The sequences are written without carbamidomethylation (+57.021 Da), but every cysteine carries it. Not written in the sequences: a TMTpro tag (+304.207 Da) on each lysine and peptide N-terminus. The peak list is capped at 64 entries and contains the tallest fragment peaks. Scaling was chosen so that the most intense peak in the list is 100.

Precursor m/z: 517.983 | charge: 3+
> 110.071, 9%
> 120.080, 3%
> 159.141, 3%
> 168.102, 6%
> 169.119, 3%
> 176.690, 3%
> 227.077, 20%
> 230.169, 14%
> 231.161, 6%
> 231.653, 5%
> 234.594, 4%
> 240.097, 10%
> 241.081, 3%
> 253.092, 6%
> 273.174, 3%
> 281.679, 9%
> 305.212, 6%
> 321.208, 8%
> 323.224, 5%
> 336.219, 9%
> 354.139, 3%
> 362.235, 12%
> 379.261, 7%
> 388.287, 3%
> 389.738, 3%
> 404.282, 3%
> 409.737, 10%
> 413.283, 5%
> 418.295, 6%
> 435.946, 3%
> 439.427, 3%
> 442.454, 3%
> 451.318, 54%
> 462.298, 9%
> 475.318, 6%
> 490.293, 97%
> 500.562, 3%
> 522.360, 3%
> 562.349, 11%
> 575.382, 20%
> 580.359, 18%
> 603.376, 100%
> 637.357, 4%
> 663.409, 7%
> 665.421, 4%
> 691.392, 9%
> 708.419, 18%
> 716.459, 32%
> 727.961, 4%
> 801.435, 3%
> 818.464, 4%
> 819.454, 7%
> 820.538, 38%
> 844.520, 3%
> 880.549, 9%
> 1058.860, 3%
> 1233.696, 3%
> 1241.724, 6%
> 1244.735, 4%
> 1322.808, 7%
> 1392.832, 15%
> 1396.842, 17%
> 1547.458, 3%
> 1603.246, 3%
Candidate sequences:
- GQLLQQEK (prob. 99%)
Molecular formula: C56[13C]14H120N14[15N]4O20 | Theoretical neutral mass: 1550.9277 Da | Matched intensity: 58% | Bonds covered: 7 of 7 | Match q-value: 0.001 | Order not shown by the fragments: none
Interpreted peaks:
- y1, 451.318
- y2, 580.359
- y3, 708.419
- b1, 362.235
- b2, 490.293
- b3, 603.376
- b4, 716.459
- b5, 844.520
- y2-H2O, 562.349
- y2-H2O^2+, 281.679
- y3-NH3, 691.392
- y4-H2O, 818.464
- y4-NH3, 819.454
- y4-H2O^2+, 409.737
- a2, 462.298
- a3, 575.382
- intact tag, 305.212

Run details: Digest: trypsin. Instrument for these spectra: Orbitrap Exploris 480. Multiply charged fragments may be listed at their singly charged m/z, since the data were charge-deconvoluted.